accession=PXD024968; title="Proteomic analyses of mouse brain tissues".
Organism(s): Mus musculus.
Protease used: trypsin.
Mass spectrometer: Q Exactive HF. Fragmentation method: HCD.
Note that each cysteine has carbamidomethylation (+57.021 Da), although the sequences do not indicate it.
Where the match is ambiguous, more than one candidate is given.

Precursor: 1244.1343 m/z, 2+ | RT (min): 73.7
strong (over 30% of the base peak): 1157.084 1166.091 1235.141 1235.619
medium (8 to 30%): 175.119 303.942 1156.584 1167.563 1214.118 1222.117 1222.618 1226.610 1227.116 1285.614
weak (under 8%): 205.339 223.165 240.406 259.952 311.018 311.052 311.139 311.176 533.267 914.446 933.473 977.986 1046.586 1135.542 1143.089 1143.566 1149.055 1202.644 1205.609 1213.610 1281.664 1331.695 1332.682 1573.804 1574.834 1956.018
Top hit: RANLMQAEIEELRASLEQTER (0.90)
Modified residues: none | Formula: C102H175N33O37S | Share of listed intensity explained: 63% | Bonds covered: 7 of 20 | Protein match: Myosin-4 (Myh4, Q5SX39) | Location: 1681-1701 | Organism: Mus musculus | Neutral mass: 2486.254 Da
What each peak is: [(175.119, "y1"), (533.267, "y4"), (914.446, "b8"), (933.473, "y8"), (977.986, "b17^2+"), (1156.584, "b10"), (1157.084, "b20^2+"), (1166.091, "y20^2+"), (1202.644, "y10"), (1235.141, "precursor-H2O^2+"), (1235.619, "precursor-NH3^2+"), (1285.614, "b11"), (1331.695, "y11"), (1573.804, "y13")]